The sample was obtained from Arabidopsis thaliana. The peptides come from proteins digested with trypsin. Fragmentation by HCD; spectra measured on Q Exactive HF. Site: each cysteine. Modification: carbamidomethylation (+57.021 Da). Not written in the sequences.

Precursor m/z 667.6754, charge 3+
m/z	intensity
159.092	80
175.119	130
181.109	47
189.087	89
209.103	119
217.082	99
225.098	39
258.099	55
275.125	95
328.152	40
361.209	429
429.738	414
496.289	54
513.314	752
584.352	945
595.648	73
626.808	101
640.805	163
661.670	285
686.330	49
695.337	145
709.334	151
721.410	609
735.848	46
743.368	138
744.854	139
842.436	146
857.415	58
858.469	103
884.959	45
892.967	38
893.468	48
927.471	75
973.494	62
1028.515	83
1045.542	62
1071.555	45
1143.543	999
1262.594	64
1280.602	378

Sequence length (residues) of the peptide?
17 residues in total.

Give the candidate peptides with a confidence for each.
SEAGRIEVWDHHAPQLR
Assignment confidence: 0.99

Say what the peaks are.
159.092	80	Imm-W
175.119	130	y_1
181.109	47	internal HA-CO
189.087	89	a_2
209.103	119	internal HA
217.082	99	b_2
225.098	39	?
258.099	55	?
275.125	95	internal HH
328.152	40	?
361.209	429	y_6++
429.738	414	y_7++
496.289	54	y_4-NH3
513.314	752	y_4
584.352	945	y_5
595.648	73	y_15+++
626.808	101	?
640.805	163	b_11++
661.670	285	precursor-H2O+++
686.330	49	?
695.337	145	?
709.334	151	b_12++
721.410	609	y_6
735.848	46	b_13-H2O++
743.368	138	b_7
744.854	139	b_13++
842.436	146	b_8
857.415	58	b_15++
858.469	103	y_7
884.959	45	?
892.967	38	y_15++
893.468	48	y_15++ iso1
927.471	75	?
973.494	62	y_8
1028.515	83	b_9
1045.542	62	?
1071.555	45	?
1143.543	999	b_10
1262.594	64	b_11-H2O
1280.602	378	b_11